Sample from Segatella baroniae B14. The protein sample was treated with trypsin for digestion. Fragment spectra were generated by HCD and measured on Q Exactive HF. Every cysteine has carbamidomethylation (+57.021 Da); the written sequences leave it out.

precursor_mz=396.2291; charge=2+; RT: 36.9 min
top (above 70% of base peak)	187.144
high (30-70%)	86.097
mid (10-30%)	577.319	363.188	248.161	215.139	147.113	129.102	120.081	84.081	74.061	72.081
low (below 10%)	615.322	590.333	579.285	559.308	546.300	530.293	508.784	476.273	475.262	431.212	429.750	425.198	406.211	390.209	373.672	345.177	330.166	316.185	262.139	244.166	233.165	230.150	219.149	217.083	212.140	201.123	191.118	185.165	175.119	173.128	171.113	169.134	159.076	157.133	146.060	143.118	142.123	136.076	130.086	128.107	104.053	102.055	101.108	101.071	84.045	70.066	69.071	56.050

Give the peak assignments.
147.113 [y1+ +K], 248.161 [y2+ +T], 363.188 [y3+ +D], 476.273 [y4+ +I], 577.319 [y5+ +T], 215.139 [b2+ +TI], 316.185 [b3+ +T], 129.102 [y1-H2O+], 130.086 [y1-NH3+], 230.150 [y2-H2O+], 345.177 [y3-H2O+], 559.308 [y5-H2O+], 74.061 [a1+], 187.144 [a2+], 217.083 [internal DT], 330.166 [internal TID], 431.212 [internal TIDT], 84.081 [immonium K-NH3], 86.097 [immonium L/I], 101.108 [immonium K]

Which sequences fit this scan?
TITIDTK 0.98

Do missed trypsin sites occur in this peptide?
None were missed.